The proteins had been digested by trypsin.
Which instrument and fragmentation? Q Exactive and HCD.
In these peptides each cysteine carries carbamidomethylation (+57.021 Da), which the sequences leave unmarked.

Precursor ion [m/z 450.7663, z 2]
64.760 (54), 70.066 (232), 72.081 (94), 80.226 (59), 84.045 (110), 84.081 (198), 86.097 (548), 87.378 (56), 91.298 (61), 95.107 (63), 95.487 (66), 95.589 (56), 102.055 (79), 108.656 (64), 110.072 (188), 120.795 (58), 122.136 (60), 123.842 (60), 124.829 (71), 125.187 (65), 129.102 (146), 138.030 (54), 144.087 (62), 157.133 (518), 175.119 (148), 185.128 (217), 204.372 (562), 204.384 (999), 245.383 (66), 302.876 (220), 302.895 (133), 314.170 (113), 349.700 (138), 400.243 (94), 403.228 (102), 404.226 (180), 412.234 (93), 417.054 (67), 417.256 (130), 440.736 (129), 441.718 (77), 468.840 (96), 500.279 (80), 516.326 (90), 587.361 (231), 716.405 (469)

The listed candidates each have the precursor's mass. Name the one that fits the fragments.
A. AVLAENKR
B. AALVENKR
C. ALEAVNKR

Option C. The number of matched b and y ions is 2 for A, 2 for B and 7 for C.

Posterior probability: 98%
Explained peaks:
86.10 Imm-L/I
157.13 a2
716.41 y6
587.36 y5
185.13 b2
84.08 Imm-K-17
175.12 y1
349.70 y6-18^2+
417.26 y3
314.17 b3
84.05 Imm-E-18
72.08 Imm-V
516.33 y4
102.06 Imm-E